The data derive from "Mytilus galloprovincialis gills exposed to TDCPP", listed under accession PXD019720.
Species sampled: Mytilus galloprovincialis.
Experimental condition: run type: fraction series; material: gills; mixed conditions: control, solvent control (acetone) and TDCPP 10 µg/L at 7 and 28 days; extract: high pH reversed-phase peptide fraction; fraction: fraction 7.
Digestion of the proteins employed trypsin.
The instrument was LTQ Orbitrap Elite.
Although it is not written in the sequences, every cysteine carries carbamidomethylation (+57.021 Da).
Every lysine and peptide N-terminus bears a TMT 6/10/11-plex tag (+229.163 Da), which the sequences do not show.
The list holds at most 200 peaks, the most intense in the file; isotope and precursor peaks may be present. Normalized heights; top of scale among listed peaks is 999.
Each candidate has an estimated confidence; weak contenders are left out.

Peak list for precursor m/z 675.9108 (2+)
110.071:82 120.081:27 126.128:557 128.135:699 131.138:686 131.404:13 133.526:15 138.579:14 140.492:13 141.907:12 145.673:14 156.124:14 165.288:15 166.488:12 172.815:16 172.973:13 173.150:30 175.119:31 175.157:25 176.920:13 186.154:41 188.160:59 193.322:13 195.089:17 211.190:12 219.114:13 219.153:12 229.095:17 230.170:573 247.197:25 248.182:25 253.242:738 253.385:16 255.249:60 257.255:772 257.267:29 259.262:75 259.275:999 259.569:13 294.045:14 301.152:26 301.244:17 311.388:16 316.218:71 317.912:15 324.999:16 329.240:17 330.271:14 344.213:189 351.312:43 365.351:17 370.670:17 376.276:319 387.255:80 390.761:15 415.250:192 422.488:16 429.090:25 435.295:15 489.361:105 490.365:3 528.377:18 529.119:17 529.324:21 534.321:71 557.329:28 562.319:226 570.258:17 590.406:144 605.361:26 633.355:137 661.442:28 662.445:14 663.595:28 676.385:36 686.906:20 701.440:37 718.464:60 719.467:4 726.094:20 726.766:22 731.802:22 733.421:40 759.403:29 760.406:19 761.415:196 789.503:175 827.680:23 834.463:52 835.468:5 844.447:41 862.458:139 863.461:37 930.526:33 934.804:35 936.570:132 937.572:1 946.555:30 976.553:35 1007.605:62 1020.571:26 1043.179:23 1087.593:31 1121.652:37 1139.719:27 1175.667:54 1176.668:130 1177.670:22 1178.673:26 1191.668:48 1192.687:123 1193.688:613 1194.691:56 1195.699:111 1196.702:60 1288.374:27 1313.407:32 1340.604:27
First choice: NAFAQTIK
Chance of being right: 0.99
Lower-ranked matches: -
Explained intensity: 48%
Cleavages seen: 7 of 7
Source protein: Heat shock 70 kDa protein (MGAL_10B050492, A0A8B6ET28)
Residues: 209-216
Precursor neutral mass: 1349.807 Da
Order not shown by the fragments: none
Fragment matches: tag reporter 128.135; tag reporter 131.138; cleaved tag 230.170; tag reporter 126.128; y(1) 376.276; b(3) 562.319; b(5) 761.415; b(2) 415.250; b(1) 344.213; y(5) 789.503; y(3) 590.406; b(6) 862.458; b(4) 633.355; y(6) 936.570; y(2) 489.361; a(2) 387.255; a(3) 534.321; a(1) 316.218; y(7) 1007.605; y(4) 718.464; a(6) 834.463; b(6)-H2O 844.447; a(5) 733.421; y(4)-NH3 701.440; b(6) iso1 863.461; F immonium 120.081; internal AQT 301.152; a(4) 605.361; a(6) iso1 835.468; y(4) iso1 719.467; y(2) iso1 490.365; y(6) iso1 937.572